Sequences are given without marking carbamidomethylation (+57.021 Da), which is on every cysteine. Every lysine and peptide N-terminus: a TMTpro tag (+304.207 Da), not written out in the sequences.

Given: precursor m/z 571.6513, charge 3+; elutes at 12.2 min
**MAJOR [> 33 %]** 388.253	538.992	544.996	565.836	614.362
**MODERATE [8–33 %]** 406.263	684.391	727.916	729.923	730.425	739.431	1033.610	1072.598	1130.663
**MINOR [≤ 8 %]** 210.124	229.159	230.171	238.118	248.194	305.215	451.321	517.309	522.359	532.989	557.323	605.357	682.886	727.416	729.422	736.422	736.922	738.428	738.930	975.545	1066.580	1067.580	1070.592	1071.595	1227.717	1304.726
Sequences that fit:
1. T(ph)PPPSQGKGR | 0.90
Modifications: phosphorylation on T1
Precursor error: +3.1 ppm
Intensity explained: 43%
From protein: Isoform 4 of Myelin basic protein (Mbp, P04370-4)
Location: 122-131
Species: Mus musculus
Labelled peaks: {"305.215": "cleaved tag", "517.309": "y7++", "538.992": "prec-H3PO4+++", "557.323": "y8-NH3++", "565.836": "y8++", "605.357": "y9-H2O++", "614.362": "y9++", "1033.610": "y7", "1130.663": "y8", "1227.717": "y9"}

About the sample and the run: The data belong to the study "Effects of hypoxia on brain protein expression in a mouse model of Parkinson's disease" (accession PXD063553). Taxonomy: Mus musculus. Experimental condition: strain: C57BL/6J; material: substantia nigra; extract: phosphopeptide enrichment (Fe-NTA); method: TMTpro multiplex, Orbitrap LC-MS/MS; mixed conditions: alpha-synuclein monomer or preformed fibril injection, normoxia (21% oxygen) or hypoxia (11% oxygen). enzyme=trypsin. Fragmentation | HCD.